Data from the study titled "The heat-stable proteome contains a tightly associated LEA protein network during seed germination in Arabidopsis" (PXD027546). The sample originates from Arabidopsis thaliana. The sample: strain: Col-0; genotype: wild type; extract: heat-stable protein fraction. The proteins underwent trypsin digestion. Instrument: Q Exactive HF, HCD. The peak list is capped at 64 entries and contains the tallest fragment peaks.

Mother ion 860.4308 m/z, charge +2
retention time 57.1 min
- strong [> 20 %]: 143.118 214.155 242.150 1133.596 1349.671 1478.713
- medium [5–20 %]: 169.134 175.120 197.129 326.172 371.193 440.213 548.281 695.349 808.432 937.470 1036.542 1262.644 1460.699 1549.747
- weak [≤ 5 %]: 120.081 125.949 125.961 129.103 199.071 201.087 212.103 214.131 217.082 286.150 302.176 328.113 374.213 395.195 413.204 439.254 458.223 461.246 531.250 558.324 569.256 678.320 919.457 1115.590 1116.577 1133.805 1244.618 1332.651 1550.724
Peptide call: [Carbamidomethyl]-IAESEPVELFSSAQR - 85%
PTMs: carbamidomethylation on the N-terminus
Matched intensity: 96%
Observed mass: 1718.847 Da
Fragment matches:
175.120 y1+
374.213 y3+
461.246 y4+
548.281 y5+
695.349 y6+
808.432 y7+
937.470 y8+
1036.542 y9+
1133.596 y10+
1262.644 y11+
1349.671 y12+
1478.713 y13+
1549.747 y14+
242.150 b2+
371.193 b3+
458.223 b4+
286.150 y2-NH3+
531.250 y5-NH3+
678.320 y6-NH3+
919.457 y8-H2O+
1115.590 y10-H2O+
1116.577 y10-NH3+
1244.618 y11-H2O+
1332.651 y12-NH3+
1460.699 y13-H2O+
440.213 b4-H2O+
569.256 b5-H2O+
143.118 a1+
214.155 a2+
169.134 internal-PV-CO
197.129 internal-PV
199.071 internal-ES-H2O
201.087 internal-AE
217.082 internal-ES
326.172 internal-EPV
413.204 internal-SEPV
439.254 internal-PVEL
120.081 immonium F